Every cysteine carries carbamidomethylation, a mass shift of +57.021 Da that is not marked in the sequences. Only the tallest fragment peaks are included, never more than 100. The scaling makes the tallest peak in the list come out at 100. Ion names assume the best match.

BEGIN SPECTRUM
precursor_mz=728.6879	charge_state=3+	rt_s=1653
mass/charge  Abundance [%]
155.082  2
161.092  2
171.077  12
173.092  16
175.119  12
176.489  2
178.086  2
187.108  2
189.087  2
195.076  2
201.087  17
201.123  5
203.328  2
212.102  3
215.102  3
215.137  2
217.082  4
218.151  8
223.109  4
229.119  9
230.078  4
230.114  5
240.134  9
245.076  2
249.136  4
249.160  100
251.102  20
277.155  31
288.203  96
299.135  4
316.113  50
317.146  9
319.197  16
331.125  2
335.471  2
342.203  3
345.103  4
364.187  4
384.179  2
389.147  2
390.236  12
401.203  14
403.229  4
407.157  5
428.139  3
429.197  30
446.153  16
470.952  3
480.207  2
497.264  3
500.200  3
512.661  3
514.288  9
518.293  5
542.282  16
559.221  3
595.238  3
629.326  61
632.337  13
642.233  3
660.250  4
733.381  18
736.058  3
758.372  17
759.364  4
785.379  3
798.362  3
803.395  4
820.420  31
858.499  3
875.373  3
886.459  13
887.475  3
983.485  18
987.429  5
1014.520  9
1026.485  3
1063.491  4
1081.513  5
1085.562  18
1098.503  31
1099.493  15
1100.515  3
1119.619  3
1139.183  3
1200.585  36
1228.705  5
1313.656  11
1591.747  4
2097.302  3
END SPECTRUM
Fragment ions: {"y1": 175.119, "y2": 288.203, "y3": 403.229, "y5": 629.326, "y6": 758.372, "y7": 886.459, "y8": 1014.520, "y9": 1085.562, "y10": 1200.585, "y11": 1313.656, "y13": 1591.747, "b2": 277.155, "b3": 364.187, "b9": 1099.493, "a2": 249.160, "internal-ST-CO": 161.092, "internal-ST-H2O": 171.077, "internal-ST": 189.087, "internal-DI-CO": 201.123, "internal-TQ-H2O": 212.102, "internal-ED-CO": 217.082, "internal-YS-CO": 223.109, "internal-DI": 229.119, "internal-TQ": 230.114, "internal-ED": 245.076, "internal-YS": 251.102, "internal-STQ-H2O": 299.135, "internal-STQ": 317.146, "internal-QYD": 407.157, "internal-YSTQ": 480.207}
Match: IYSTQYDIN[Deamidated]AQKEPEDLR
Est. probability: 0.99
Close rivals: none
Modified residues: deamidation on N9
Elemental formula: C95H146N24O35
Mass error: +1.7 ppm
Matched intensity: 53%
Bonds covered: 13 of 17
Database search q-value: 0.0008
Stretches of unproven order: I1-Y2, T4-Q5, Y6-D7, P14-E15

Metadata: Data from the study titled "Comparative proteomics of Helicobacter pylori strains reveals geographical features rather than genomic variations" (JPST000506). Sample details: organism: Helicobacter pylori. Enzyme used for proteolysis: trypsin.